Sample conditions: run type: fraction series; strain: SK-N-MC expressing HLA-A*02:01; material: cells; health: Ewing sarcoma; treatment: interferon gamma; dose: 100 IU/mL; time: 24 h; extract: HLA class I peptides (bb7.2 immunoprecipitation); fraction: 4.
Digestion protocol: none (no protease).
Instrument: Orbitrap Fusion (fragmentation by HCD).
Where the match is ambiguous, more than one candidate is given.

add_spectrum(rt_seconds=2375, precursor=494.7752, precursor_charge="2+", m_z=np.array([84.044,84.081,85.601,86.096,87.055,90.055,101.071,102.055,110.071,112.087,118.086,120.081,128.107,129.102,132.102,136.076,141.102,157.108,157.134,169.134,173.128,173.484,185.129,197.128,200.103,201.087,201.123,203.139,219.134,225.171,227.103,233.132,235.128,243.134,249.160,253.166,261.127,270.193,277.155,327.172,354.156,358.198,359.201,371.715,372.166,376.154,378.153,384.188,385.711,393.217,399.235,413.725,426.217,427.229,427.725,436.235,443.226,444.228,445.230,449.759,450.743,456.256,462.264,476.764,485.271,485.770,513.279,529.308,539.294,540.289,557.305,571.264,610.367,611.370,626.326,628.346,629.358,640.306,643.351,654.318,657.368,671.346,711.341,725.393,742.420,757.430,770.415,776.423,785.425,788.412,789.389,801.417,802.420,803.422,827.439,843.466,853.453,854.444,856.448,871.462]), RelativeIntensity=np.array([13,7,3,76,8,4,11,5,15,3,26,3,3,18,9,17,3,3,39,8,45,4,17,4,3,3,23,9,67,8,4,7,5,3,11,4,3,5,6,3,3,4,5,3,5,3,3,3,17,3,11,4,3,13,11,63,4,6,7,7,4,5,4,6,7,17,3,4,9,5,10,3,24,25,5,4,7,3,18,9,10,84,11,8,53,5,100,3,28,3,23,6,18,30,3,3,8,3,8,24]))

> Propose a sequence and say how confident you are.
RLEGTNVTV 0.99

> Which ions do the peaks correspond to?
| m/z | ion |
|---|---|
| 118.086 | y1 |
| 219.134 | y2 |
| 270.193 | b2 |
| 399.235 | b3 |
| 456.256 | b4 |
| 557.305 | b5 |
| 671.346 | b6 |
| 770.415 | b7 |
| 385.711 | b7^2+ |
| 871.462 | b8 |
| 436.235 | b8^2+ |
| 201.123 | y2-H2O |
| 253.166 | b2-NH3 |
| 539.294 | b5-H2O |
| 654.318 | b6-NH3 |
| 327.172 | b6-H2O^2+ |
| 853.453 | b8-H2O |
| 854.444 | b8-NH3 |
| 427.229 | b8-H2O^2+ |
| 427.725 | b8-NH3^2+ |
| 529.308 | a5 |
| 643.351 | a6 |
| 742.420 | a7 |
| 843.466 | a8 |
| 485.770 | precursor-H2O^2+ |
| 243.134 | internal LE |
| 84.044 | immonium E-H2O |
| 86.096 | immonium L/I |
| 87.055 | immonium N |
| 102.055 | immonium E |
| 112.087 | immonium R-NH3 |

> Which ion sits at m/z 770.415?
Identity of m/z 770.415: b7 - the first 7 residues (RLEGTNV), charge 1+.